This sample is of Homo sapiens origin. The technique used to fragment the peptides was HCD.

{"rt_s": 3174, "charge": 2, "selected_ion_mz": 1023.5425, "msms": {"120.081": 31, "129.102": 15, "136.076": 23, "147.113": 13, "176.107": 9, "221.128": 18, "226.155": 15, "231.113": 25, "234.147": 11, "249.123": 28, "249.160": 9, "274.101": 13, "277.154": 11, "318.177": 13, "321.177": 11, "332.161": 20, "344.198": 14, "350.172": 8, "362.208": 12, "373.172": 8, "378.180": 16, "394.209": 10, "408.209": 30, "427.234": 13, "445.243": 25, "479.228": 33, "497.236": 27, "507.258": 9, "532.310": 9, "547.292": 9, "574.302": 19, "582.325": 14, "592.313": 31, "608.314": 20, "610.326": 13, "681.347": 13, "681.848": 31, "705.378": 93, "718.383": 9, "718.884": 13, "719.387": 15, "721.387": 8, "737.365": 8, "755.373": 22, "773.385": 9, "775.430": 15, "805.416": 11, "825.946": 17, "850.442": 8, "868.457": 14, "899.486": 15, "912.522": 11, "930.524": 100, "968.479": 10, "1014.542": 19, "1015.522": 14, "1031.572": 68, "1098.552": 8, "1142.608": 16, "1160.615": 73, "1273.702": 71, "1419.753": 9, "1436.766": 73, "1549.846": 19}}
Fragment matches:
- 120.081: imm F
- 129.102: y(1)-H2O
- 136.076: imm Y
- 147.113: y(1)
- 221.128: a(2)
- 226.155: internal-PK
- 231.113: b(2)-H2O
- 234.147: y(2)
- 249.123: b(2)
- 249.160: internal-LY-CO
- 277.154: internal-LY
- 321.177: y(3)
- 332.161: internal-TFT-H2O
- 344.198: internal-FTL-H2O
- 350.172: internal-TFT
- 362.208: internal-FTL
- 378.180: b(3)-H2O
- 408.209: y(4)
- 479.228: b(4)-H2O
- 497.236: b(4)
- 582.325: a(5)
- 592.313: b(5)-H2O
- 610.326: b(5)
- 705.378: y(7)
- 718.884: y(13)^2
- 719.387: y(13)^2 M+1
- 755.373: b(6)-H2O
- 773.385: b(6)
- 775.430: y(14)^2
- 825.946: y(15)^2
- 868.457: b(7)-H2O
- 899.486: y(16)^2
- 912.522: y(9)-H2O
- 930.524: y(9)
- 1014.542: prec-H2O^2
- 1015.522: b(8)
- 1031.572: y(10)
- 1098.552: b(9)-H2O
- 1142.608: y(11)-H2O
- 1160.615: y(11)
- 1273.702: y(12)
- 1436.766: y(13)
- 1549.846: y(14)
Match: FTFTLYLETPKPSISSSK
Probability: 99%
Share of listed intensity explained: 81%
Cleavages seen: 13 of 17
Protein's organism: Homo sapiens
Neutral mass: 2045.070 Da
Order not shown by the fragments: F1-T2, P10-K11, P12-I14